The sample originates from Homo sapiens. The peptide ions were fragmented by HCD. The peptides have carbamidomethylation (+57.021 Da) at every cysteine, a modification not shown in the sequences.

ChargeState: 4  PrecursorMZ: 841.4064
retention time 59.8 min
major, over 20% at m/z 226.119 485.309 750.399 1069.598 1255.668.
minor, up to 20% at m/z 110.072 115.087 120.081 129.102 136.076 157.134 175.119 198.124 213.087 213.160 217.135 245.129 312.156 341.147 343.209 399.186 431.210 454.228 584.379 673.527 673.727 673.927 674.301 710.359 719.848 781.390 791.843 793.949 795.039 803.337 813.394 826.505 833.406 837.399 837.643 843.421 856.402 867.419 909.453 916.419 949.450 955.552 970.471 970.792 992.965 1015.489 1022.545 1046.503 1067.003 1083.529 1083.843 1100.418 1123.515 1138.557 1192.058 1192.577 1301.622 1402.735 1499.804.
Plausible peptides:
1. PQDIVQDAIHNFSPAYQHYTQQATHEAPR (secure, 99%)
Mods: none; Molecular formula: C148H216N44O47; Monoisotopic mass: 3361.5865 Da; Precursor mass error: +3.0 ppm; Intensity explained: 31%; Source protein: Transmembrane protein 184A (TMEM184A, Q6ZMB5); Taxon: Homo sapiens; Observed mass: 3361.596 Da; Residues the ladder does not order: P1-Q2, V5-D7, N11-F12, P14-Q17, T20-Q21, T24-E26, A27-P28
What each peak is:
mz,ion
110.072,immonium H
120.081,immonium F
136.076,immonium Y
175.119,y1
198.124,a2
226.119,b2
341.147,b3
343.209,y3
454.228,b4
710.359,y6
719.848,y12 2+
781.390,y7
795.039,y20 3+
856.402,y22 3+
867.419,b8
909.453,y8
949.450,y16 2+
970.471,y25 3+
992.965,y17 2+
1046.503,y27 3+
1123.515,y19 2+
1138.557,y10
1192.058,y20 2+
1301.622,y11